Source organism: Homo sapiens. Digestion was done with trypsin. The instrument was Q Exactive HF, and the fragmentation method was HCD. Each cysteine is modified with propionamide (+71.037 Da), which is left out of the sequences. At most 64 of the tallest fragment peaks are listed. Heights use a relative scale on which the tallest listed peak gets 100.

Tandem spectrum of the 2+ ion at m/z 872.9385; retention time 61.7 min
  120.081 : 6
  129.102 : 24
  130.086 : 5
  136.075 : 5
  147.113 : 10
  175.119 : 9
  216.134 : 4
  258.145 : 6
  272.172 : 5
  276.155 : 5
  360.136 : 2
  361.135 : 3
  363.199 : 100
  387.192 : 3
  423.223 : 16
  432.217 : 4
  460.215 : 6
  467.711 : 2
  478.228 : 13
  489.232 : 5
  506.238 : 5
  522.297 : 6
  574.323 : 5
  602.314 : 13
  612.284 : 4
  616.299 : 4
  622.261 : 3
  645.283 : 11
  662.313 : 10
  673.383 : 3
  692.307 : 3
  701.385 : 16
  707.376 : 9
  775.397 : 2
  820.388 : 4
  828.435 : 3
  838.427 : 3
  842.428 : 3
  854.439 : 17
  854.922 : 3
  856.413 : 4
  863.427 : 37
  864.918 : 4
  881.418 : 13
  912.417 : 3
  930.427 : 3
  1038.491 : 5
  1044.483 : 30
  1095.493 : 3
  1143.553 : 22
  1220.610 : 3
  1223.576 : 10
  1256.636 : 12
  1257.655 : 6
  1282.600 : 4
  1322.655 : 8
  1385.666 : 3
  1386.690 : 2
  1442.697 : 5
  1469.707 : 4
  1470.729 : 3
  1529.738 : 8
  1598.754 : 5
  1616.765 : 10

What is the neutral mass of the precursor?
1743.862 Da, the result of (m/z minus 1.00728) times 2.

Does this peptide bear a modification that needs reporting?
No modification to report.

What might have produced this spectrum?
KSSGEIVYCGQVFEK (99%)

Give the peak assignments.
120.081 -> imm. F, 129.102 -> y1-H2O, 130.086 -> y1-NH3, 136.075 -> imm. Y, 147.113 -> y1, 216.134 -> b2, 258.145 -> y2-H2O, 276.155 -> y2, 360.136 -> internal CGQ, 361.135 -> internal SSGE, 423.223 -> y3, 489.232 -> b5, 522.297 -> y4, 574.323 -> a6, 602.314 -> b6, 612.284 -> b11++, 701.385 -> b7, 707.376 -> y6, 881.418 -> y7, 1038.491 -> b9, 1044.483 -> y8, 1143.553 -> y9, 1223.576 -> b11, 1256.636 -> y10, 1322.655 -> b12, 1385.666 -> y11, 1442.697 -> y12, 1469.707 -> b13, 1529.738 -> y13, 1598.754 -> b14, 1616.765 -> y14

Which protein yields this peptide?
Large ribosomal subunit protein eL20 (RPL18A, Q02543), residues 56 to 70.

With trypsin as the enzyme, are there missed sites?
It contains 1, located after K1.